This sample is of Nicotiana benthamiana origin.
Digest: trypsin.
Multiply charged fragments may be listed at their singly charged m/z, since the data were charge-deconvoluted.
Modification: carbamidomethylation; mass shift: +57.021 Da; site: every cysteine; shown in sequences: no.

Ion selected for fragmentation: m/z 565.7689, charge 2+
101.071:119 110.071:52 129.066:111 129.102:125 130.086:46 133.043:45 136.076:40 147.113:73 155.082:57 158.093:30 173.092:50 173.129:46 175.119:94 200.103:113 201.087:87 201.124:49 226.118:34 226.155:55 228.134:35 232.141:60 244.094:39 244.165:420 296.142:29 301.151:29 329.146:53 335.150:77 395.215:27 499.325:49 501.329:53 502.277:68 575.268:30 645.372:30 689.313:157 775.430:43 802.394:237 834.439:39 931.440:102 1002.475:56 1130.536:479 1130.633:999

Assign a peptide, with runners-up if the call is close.
GAAELNESDPK [very strong]

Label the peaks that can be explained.
  101.071 a2
  129.066 b2
  129.102 y1-H2O
  130.086 y1-NH3
  147.113 y1
  200.103 b3
  226.155 y2-H2O
  244.165 y2
  301.151 a4
  329.146 b4
  575.268 y5
  689.313 y6
  802.394 y7
  931.440 y8
  1002.475 y9
  1130.536 prec

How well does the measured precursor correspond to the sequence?
Calculated m/z 565.7698 implies an error of -1.7 ppm.

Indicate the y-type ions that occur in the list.
y1, y2, y5, y6, y7, y8 and y9.

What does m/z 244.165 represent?
Identity of m/z 244.165: y2 - the last 2 residues (PK), charge 1+.